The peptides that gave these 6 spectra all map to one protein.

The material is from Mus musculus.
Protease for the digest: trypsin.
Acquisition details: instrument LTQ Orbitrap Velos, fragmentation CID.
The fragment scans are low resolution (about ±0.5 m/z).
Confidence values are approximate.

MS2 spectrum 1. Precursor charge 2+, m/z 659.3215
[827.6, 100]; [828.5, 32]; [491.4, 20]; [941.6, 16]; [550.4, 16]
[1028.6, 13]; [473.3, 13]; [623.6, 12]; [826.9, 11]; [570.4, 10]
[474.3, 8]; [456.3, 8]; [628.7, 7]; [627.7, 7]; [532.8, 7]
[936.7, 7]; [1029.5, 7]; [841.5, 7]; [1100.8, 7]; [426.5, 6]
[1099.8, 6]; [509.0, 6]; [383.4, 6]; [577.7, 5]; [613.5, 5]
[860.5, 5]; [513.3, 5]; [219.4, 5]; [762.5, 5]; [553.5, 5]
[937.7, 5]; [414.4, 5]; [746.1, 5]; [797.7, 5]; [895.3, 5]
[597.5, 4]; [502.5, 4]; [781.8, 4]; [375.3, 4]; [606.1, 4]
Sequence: FAASNPC(cam)GSIQR(+10)
Estimated confidence: secure, 99%
Next best: nothing close
Annotated peaks: b2 (219.4), y7++ (414.4), y3 (426.5), b5-H2O (473.3), b5 (491.4), y4 (513.3), y10++ (550.4), y5-NH3 (553.5), y5 (570.4), y7 (827.6), y7 13C (828.5), y8 (941.6), y9 (1028.6), y9 13C (1029.5), y10 (1099.8)

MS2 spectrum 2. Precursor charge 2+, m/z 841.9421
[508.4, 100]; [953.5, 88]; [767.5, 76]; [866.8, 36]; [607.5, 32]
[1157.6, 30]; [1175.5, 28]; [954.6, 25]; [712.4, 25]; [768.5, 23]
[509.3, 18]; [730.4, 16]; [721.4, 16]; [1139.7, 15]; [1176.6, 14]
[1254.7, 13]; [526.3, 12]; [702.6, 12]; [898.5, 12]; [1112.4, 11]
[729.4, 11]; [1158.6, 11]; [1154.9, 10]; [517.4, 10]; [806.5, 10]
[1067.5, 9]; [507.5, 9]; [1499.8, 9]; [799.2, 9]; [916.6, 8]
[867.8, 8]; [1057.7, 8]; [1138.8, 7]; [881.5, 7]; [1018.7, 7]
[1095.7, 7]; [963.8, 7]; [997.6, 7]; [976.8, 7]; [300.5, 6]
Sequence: ELWDWSVC(cam)VPLLR(+10)
Estimated confidence: secure, 99%
Next best: nothing close
Annotated peaks: y4 (508.4), y4 13C (509.3), b4-H2O (526.3), y5 (607.5), b5-H2O (712.4), b5 (730.4), y6 (767.5), y6 13C (768.5), y7 (866.8), y7 13C (867.8), b7-H2O (898.5), b7 (916.6), y8 (953.5), y8 13C (954.6), y9 (1139.7), b9-H2O (1157.6), b9-H2O 13C (1158.6), b9 (1175.5), b9 13C (1176.6), y10 (1254.7)

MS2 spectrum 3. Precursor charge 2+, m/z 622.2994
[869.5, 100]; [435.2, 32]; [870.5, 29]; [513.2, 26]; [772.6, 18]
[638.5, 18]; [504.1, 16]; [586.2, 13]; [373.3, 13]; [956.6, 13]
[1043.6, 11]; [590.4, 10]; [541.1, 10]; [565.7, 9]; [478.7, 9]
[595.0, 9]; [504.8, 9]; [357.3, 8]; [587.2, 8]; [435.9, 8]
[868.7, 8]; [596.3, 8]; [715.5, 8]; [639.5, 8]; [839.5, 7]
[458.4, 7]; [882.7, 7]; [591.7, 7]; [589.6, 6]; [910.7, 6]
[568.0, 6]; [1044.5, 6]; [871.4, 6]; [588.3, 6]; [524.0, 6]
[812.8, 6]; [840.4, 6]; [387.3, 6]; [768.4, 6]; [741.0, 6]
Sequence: LSSSPGEQASDR(+10)
Estimated confidence: secure, 99%
Next best: nothing close
Annotated peaks: b4-H2O (357.3), y3 (387.3), y8++ (435.2), y4 (458.4), y5 (586.2), y6 (715.5), b8-H2O (768.4), y7 (772.6), b9-H2O (839.5), y8 (869.5), y8 13C (870.5), y9 (956.6), y10 (1043.6), y10 13C (1044.5)

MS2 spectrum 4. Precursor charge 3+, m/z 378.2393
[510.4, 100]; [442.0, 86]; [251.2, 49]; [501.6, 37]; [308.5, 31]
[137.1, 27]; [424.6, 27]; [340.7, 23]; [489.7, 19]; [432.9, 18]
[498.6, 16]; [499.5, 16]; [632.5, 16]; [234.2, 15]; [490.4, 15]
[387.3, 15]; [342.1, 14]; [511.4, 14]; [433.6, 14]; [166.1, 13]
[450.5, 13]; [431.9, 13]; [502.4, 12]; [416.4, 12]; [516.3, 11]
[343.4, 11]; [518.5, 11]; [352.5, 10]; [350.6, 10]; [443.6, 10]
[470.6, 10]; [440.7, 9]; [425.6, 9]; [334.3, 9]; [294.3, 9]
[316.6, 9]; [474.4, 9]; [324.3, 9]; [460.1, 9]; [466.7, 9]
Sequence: IHLHNLNK(+8)K(+8)
Estimated confidence: secure, 98%
Next best: nothing close
Annotated peaks: b2 or b4++ (251.2), b5++ (308.5), y7++ (442.0), y8++ (510.4), y4 (518.5), y5 (632.5)

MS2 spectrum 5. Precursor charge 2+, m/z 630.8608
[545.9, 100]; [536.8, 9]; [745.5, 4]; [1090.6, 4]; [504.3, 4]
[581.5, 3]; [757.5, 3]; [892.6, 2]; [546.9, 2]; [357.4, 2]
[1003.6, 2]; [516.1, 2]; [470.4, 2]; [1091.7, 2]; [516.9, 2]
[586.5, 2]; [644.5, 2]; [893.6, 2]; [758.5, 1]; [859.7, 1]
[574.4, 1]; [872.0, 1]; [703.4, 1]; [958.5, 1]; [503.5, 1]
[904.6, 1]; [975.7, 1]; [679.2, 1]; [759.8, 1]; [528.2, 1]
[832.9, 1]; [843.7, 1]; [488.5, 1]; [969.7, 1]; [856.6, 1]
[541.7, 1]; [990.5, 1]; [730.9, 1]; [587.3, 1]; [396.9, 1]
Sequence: VAPTFQLFATR(+10)
Estimated confidence: secure, 99%
Next best: nothing close
Annotated peaks: y3 (357.4), y4 (504.3), y9-H2O++ (536.8), y9++ (545.9), y10++ (581.5), y6 (745.5), b7 (757.5), b7 13C (758.5), y7 (892.6), y7 13C (893.6), y9 (1090.6), y9 13C (1091.7)

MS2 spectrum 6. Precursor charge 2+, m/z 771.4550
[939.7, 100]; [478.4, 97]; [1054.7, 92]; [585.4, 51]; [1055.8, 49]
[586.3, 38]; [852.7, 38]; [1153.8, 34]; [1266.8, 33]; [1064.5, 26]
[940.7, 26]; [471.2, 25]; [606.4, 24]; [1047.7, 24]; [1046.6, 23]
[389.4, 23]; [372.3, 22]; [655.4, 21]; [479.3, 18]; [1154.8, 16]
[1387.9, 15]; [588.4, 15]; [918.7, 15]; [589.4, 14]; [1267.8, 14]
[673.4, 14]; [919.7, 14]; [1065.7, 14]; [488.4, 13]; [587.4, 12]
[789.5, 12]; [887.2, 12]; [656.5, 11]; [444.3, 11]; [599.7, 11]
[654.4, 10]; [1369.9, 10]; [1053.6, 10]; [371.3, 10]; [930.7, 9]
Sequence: QFLVDSVFQPILK(+8)
Estimated confidence: secure, 99%
Next best: nothing close
Annotated peaks: b3-H2O (371.3), b3-NH3 (372.3), b3 (389.4), y4 (478.4), y4 13C (479.3), b4 (488.4), b5-H2O (585.4), y5-H2O (588.4), y5 (606.4), b6-NH3 (673.4), b7 (789.5), y7 (852.7), y8 (939.7), y8 13C (940.7), b9-H2O (1046.6), y9 (1054.7), y9 13C (1055.8), b9 (1064.5), b9 13C (1065.7), y10 (1153.8), y10 13C (1154.8), y11 (1266.8), y11 13C (1267.8), b12-H2O (1369.9), b12 (1387.9)

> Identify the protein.
Midasin (Mdn1, A2ANY6).